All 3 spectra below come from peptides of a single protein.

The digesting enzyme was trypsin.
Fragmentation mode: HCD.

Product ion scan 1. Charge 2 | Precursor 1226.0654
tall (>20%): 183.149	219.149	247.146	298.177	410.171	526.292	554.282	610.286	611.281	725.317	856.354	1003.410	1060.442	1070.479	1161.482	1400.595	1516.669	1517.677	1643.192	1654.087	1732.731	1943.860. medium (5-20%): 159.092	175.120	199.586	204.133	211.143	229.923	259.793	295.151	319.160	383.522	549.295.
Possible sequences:
1. VFFDPISEVQQTGFMDYQDGK 0.99
Fragment ions: 183.149 is internal-PI-CO, 204.133 is y2, 211.143 is internal-PI, 219.149 is a2, 247.146 is b2, 298.177 is internal-PIS, 319.160 is y3, 410.171 is internal-FFD, 610.286 is y5, 725.317 is y6, 856.354 is y7, 1003.410 is y8, 1060.442 is y9, 1161.482 is y10, 1400.595 is y12-NH3, 1516.669 is y13, 1517.677 is y13 isotope, 1732.731 is y15

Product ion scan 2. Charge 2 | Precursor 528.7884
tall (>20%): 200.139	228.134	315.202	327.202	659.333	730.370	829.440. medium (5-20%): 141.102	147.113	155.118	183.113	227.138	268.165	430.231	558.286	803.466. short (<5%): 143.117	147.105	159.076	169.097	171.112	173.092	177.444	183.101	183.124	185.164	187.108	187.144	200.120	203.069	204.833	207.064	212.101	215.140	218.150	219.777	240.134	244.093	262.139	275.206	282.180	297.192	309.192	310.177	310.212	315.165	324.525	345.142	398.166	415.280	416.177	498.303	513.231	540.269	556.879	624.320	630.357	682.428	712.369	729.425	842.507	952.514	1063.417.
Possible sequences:
1. NLVATGADPAK 0.99
Fragment ions: 141.102 is internal-PA-CO, 143.117 is internal-VA-CO, 147.113 is y1, 159.076 is internal-TG, 169.097 is internal-PA, 171.112 is internal-VA, 173.092 is internal-AT, 200.139 is a2, 218.150 is y2, 228.134 is b2, 244.093 is internal-GAD, 297.192 is y3-H2O, 309.192 is b3-H2O, 310.177 is b3-NH3, 315.202 is y3, 327.202 is b3, 345.142 is internal-TGAD, 430.231 is y4, 558.286 is y6, 659.333 is y7, 730.370 is y8, 829.440 is y9

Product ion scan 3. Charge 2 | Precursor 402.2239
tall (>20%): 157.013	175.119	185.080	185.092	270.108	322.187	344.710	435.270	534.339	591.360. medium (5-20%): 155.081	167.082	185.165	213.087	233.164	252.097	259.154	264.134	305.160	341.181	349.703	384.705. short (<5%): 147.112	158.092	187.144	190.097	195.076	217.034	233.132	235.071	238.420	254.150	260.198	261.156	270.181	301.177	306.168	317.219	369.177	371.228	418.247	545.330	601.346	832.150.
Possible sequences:
1. DPGVIFR 0.99
Fragment ions: 155.081 is internal-PG, 158.092 is y1-NH3, 175.119 is y1, 185.092 is a2, 195.076 is b2-H2O, 213.087 is b2, 252.097 is b3-H2O, 254.150 is internal-PGV, 270.108 is b3, 270.181 is internal-GVI, 305.160 is y2-NH3, 322.187 is y2, 341.181 is a4, 344.710 is y6(2+), 369.177 is b4, 418.247 is y3-NH3, 435.270 is y3, 534.339 is y4, 591.360 is y5

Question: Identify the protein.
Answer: Phosphoribosylformylglycinamidine synthase subunit PurL (purL, Q6MIZ0, Bdellovibrio bacteriovorus).

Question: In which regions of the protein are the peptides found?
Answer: VFFDPISEVQQTGFMDYQDGK (59-79), DPGVIFR (384-390), NLVATGADPAK (740-750).

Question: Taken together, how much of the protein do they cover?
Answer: 39 of 1009 amino acid residues (4%).